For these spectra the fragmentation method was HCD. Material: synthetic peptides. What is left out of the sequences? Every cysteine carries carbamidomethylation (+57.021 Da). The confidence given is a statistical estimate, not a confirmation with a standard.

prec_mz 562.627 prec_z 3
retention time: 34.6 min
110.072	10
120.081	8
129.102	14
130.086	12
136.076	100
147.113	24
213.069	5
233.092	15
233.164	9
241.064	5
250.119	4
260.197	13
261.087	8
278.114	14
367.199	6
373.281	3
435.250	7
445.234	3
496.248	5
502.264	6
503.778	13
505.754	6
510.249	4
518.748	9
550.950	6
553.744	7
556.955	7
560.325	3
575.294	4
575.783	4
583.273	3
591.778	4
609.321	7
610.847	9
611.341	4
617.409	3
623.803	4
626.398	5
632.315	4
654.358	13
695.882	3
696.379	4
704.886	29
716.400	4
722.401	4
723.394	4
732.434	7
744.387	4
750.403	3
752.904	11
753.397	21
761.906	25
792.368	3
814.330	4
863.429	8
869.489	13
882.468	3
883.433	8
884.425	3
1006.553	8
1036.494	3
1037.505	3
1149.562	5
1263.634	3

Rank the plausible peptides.
YNTSTLHHDIMLLK (confidence 99%)

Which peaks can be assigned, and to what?
y1 147.113, y2 260.197, y3 373.281, y5 617.409, y6 732.434, y7 869.489, y7++ 435.250, y8 1006.553, y8++ 503.778, y9++ 560.325, y10++ 610.847, y11++ 654.358, y12++ 704.886, y13++ 761.906, b2 278.114, b10++ 591.778, y1-H2O 129.102, y1-NH3 130.086, y12-H2O++ 695.882, y13-H2O++ 752.904, y13-NH3++ 753.397, b2-NH3 261.087, b10-NH3++ 583.273, a2 250.119, prec-NH3+++ 556.955, Imm-H 110.072, Imm-Y 136.076, y12-H2O++ 13C 696.379

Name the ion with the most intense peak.
m/z 136.076 is assigned as Imm-Y, that is, the immonium ion of tyrosine.

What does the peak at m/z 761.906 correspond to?
Assignment for m/z 761.906: y13++, i.e. the last 13 residues (NTSTLHHDIMLLK), charge 2+.

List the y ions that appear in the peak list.
y1, y2, y3, y5, y6, y7, y8, y9, y10, y11, y12 and y13.